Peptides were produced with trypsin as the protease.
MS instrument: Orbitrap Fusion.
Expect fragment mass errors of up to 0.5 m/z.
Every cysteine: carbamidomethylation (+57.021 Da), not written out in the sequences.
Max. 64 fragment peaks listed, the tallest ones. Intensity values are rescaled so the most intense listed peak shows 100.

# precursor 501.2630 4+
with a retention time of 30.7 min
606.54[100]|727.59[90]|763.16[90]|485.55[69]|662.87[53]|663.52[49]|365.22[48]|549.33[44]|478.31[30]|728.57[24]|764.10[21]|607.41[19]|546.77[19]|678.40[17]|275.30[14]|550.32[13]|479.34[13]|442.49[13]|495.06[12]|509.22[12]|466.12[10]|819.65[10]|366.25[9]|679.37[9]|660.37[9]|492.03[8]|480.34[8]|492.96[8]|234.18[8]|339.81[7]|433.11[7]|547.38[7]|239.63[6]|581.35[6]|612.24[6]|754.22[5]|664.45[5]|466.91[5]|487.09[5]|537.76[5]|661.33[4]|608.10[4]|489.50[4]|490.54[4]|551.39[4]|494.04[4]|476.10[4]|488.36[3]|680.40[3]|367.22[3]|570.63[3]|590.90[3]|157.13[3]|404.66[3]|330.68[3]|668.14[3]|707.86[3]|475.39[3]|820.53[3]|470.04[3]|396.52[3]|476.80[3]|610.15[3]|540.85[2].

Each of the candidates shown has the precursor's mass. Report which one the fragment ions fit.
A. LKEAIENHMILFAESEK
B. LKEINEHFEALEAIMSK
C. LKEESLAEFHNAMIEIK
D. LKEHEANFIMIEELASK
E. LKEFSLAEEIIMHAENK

Candidate B. How many b and y ions match? 5 for A, 21 for B, 4 for C, 9 for D and 5 for E.

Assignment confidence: very high, 99%
Fragment ions: 234.18 (y2) | 275.30 (y5^2) | 365.22 (y3) | 366.25 (y3 isotope) | 442.49 (b11^3) | 478.31 (y4) | 479.34 (y4 isotope) | 485.55 (b12^3) | 509.22 (b13^3) | 546.77 (b14^3) | 549.33 (y5) | 550.32 (y5 isotope) | 581.35 (b5-17) | 606.54 (b10^2) | 660.37 (y6-18) | 662.87 (b11^2) | 678.40 (y6) | 679.37 (y6 isotope) | 727.59 (b12^2) | 763.16 (b13^2) | 819.65 (b14^2)